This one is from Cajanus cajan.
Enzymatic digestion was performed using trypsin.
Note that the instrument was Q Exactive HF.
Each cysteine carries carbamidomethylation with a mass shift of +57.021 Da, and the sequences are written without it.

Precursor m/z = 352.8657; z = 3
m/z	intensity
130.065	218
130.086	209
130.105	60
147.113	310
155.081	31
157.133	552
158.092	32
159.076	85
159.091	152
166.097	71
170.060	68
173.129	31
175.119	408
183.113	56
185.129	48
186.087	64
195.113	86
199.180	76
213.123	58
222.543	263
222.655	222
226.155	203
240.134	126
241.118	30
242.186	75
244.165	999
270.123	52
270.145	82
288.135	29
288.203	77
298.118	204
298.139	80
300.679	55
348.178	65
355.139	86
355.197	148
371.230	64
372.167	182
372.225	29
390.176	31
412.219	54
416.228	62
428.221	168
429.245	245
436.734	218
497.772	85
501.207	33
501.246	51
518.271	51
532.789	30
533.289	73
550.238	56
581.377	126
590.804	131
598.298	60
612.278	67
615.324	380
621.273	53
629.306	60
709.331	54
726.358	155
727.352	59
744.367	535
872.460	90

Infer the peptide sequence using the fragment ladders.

The neutral mass is 1055.575 Da for the 3+ precursor at m/z 352.8657.

y series | from C-terminus | start H2O + H+ (19.018):
y1 147.113: +128.095 = K
y2 244.165: +97.052 = P
y3 372.225: +128.060 = Q
y4 429.245: +57.020 = G
y5 615.324: +186.079 = W
y6 744.367: +129.043 = E
y7 872.460: +128.093 = K
Spacing between the final y ion and MH+: 184.12 = a gap that fits A + L/I (order open)

That gives {184.12}KEWGQPK; these steps do not settle the rest.

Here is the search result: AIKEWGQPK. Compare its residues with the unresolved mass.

Gap 184.12 -> AI (184.121)
Whole peptide: calculated 1055.576 Da, measured 1055.575.

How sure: secure
Peak identities: y_2 244.165, a_2 157.133, y_6 744.367, y_5 615.324, y_1 147.113, y_4 429.245, y_7++ 436.734, y_1-NH3 130.086, y_2-H2O 226.155, WGQ internal 372.167, y_7-NH3++ 428.221, y_6-H2O 726.358, imm(W) 159.091, y_3-NH3 355.197, y_7 872.460, IK internal 242.186, GQ internal 186.087, IKE internal 371.230, y_5-NH3 598.298, b_4-NH3++ 213.123, y_4-NH3 412.219, KEWG internal 501.246, b_2 185.129, EWGQ internal 501.207, GQ-CO internal 158.092, y_3 372.225